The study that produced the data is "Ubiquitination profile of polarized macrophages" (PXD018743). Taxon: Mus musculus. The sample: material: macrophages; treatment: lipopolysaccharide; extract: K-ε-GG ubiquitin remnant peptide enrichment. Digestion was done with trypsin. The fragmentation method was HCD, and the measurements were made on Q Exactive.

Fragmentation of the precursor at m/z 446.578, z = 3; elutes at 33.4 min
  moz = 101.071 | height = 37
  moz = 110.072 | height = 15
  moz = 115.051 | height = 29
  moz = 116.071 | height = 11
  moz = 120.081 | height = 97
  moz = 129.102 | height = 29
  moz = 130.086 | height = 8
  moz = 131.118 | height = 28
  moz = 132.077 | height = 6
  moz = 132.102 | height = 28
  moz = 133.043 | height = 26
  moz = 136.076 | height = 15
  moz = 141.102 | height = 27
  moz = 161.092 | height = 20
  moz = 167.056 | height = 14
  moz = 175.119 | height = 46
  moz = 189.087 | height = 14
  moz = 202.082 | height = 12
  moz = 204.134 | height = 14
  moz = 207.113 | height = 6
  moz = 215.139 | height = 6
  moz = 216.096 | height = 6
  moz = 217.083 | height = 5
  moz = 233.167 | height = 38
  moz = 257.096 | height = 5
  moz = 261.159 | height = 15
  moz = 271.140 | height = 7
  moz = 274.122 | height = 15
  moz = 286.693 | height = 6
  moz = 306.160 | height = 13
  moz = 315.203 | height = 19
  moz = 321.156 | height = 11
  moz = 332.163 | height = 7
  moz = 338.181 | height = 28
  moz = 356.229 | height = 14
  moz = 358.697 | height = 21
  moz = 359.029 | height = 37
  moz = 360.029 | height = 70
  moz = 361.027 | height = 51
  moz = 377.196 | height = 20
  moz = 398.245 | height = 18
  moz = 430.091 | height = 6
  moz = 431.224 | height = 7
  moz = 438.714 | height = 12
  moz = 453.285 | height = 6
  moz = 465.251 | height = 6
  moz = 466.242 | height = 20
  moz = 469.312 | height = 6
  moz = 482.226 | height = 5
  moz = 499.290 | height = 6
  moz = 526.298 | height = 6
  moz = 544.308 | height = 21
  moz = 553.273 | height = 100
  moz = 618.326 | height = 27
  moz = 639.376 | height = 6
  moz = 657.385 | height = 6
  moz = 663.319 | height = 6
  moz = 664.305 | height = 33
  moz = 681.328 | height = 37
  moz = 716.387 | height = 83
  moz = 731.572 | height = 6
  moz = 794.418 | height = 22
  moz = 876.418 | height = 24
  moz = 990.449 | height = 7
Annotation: 175.119 -> y1 +R, 338.181 -> y2 +Y, 466.242 -> y3 +Q, 553.273 -> y4 +S, 681.328 -> y5 +Q, 794.418 -> y6 +L, 189.087 -> b2 +TS, 431.224 -> b3 +K[GG], 544.308 -> b4 +L, 657.385 -> b5 +L, 321.156 -> y2-17, 663.319 -> y5-18, 664.305 -> y5-17, 332.163 -> y5-18^2+, 207.113 -> b3-18^2+, 526.298 -> b4-18, 639.376 -> b5-18, 161.092 -> a2, 469.312 -> internal K[GG]LL, 101.071 -> immonium Q, 136.076 -> immonium Y
Candidate: TSK[GG]LLQSQYR 99%
Monoisotopic mass: 1336.7099 Da | Intensity explained: 34% | Bonds covered: 8 of 9 | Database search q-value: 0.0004 | Species: Mus musculus | Neutral mass: 1336.712 Da | Residues whose order the peaks leave open: T1-S2